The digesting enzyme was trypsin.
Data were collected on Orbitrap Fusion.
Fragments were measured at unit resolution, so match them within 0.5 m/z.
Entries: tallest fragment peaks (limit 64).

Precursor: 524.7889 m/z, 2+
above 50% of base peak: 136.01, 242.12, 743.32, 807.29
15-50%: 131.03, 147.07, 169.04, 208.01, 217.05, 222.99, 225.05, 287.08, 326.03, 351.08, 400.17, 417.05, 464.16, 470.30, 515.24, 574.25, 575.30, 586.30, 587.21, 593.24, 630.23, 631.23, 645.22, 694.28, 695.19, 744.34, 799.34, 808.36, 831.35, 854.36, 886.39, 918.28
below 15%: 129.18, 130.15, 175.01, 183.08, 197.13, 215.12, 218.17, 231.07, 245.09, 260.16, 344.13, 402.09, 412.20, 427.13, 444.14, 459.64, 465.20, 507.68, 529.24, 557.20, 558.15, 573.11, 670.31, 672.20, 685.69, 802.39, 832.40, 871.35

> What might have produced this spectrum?
IQITEIGM(ox)K (99%)

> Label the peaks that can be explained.
147.07	y1+ +K
351.08	y3+ +GM(ox)
464.16	y4+ +I
593.24	y5+ +E
694.28	y6+ +T
807.29	y7+ +I
242.12	b2+ +IQ
225.05	b2-NH3+
695.19	y6+ isotope
808.36	y7+ isotope

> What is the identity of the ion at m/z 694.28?
The peak at m/z 694.28 comes from y6+, that is, the last 6 residues (TEIGMK), charge 1+.

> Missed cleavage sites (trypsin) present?
The peptide contains none.

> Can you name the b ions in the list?
b2.